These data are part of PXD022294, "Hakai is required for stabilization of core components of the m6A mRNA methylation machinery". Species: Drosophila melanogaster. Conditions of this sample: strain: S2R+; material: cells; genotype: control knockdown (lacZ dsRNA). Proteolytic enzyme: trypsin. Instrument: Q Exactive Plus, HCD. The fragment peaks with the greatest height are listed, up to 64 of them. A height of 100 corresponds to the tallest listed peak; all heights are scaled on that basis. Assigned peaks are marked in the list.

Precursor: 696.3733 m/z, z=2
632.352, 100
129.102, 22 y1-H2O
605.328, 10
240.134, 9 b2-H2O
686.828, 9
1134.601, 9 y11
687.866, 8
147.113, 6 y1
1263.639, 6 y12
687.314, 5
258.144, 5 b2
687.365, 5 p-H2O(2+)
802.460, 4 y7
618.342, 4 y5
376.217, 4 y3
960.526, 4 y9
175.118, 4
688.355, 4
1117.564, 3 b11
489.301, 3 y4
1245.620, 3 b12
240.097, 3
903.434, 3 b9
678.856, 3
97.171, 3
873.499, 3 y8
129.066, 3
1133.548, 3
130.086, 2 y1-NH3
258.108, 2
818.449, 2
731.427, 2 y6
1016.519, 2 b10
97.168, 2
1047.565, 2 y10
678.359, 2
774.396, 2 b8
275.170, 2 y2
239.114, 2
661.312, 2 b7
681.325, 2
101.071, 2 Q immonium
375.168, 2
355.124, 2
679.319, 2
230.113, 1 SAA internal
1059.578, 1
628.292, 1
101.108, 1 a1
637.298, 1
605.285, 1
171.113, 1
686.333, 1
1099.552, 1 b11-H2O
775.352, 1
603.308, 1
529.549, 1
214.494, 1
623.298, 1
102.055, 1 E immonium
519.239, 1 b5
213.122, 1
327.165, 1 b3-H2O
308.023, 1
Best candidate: KESSSAAIEITQK (prob. 99%)
Modified residues: none
Molecular formula: C58H102N16O23
Monoisotopic mass: 1390.7304 Da
Intensity explained: 39%
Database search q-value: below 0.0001
Measured neutral mass: 1390.732 Da